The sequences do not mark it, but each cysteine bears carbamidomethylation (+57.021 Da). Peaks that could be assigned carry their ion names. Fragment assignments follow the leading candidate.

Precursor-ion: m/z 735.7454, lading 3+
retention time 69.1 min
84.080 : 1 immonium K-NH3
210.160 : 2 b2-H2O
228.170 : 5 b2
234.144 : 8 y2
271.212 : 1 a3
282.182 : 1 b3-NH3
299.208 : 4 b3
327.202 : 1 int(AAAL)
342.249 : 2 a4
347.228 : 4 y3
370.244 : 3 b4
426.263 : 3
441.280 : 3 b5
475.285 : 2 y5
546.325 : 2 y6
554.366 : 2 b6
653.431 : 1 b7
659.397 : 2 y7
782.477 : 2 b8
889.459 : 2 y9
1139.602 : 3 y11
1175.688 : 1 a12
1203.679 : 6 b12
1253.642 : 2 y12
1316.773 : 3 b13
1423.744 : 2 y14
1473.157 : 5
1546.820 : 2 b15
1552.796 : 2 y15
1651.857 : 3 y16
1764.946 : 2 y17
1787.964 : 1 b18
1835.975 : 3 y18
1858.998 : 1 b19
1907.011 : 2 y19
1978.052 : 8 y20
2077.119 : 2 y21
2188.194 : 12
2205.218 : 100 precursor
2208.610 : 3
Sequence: KVAAALVEAVNHIDDIAGALSK, probability 0.99
Monoisotopic mass: 2204.2165 Da | Precursor error: -1.0 ppm | Share of listed intensity explained: 90% | Bond coverage: 18 of 21 | Neutral mass: 2204.214 Da

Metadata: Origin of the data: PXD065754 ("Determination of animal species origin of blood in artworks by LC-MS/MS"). Sample details: extract: tryptic peptide digest. Cleavage enzyme: trypsin. The measurements were made on timsTOF HT.